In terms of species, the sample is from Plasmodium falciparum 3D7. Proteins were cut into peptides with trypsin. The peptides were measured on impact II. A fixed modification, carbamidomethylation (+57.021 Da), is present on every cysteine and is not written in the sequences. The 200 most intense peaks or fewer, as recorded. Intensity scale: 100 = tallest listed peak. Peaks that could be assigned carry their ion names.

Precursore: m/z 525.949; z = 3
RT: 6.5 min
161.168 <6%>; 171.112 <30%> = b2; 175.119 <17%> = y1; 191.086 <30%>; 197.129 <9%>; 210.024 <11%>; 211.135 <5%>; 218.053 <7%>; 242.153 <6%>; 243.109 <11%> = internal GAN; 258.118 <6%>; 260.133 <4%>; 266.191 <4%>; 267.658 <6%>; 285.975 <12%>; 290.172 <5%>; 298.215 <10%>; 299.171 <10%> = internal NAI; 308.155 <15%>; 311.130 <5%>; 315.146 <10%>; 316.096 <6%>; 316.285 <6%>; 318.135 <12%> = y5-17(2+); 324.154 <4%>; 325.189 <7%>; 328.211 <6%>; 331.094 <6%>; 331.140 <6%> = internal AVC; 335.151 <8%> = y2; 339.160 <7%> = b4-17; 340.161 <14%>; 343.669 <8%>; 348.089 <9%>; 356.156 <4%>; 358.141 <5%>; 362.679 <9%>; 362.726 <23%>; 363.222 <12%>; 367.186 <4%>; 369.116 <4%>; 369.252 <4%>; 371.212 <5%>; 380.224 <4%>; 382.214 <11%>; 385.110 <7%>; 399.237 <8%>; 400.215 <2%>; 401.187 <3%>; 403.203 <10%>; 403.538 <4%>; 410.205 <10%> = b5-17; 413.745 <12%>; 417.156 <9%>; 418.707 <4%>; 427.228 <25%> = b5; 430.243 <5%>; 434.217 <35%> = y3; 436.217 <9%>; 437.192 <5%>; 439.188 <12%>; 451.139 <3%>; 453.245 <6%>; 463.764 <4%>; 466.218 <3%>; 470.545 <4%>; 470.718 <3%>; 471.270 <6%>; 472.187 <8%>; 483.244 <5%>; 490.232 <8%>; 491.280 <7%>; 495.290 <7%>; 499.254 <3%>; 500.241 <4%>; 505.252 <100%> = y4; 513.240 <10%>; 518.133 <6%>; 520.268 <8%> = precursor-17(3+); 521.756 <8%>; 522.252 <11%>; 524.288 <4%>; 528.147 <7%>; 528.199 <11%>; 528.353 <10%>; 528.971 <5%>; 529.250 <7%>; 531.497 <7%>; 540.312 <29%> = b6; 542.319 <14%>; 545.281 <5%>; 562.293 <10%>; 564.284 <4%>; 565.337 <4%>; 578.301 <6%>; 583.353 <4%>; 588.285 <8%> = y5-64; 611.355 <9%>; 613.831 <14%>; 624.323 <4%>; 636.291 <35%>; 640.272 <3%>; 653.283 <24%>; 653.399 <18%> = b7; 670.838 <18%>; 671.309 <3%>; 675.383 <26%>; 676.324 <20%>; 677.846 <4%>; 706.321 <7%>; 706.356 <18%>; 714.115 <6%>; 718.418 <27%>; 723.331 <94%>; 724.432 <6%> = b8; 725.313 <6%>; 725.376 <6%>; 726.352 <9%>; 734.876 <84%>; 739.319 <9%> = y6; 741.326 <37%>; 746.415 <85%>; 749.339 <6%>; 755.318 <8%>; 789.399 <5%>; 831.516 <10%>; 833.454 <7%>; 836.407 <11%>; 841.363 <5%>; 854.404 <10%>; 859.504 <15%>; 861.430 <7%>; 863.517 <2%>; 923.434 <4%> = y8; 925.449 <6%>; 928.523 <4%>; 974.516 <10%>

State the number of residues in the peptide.
15 residues.

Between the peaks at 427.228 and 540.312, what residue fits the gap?
That is a gap of 113.084, so it matches leucine or isoleucine (L/I) (residue mass 113.084).

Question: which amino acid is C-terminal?
Arginine, written R.

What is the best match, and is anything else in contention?
LGANAILAISM[+15.9949]AVCR
Match confidence: very strong, 99%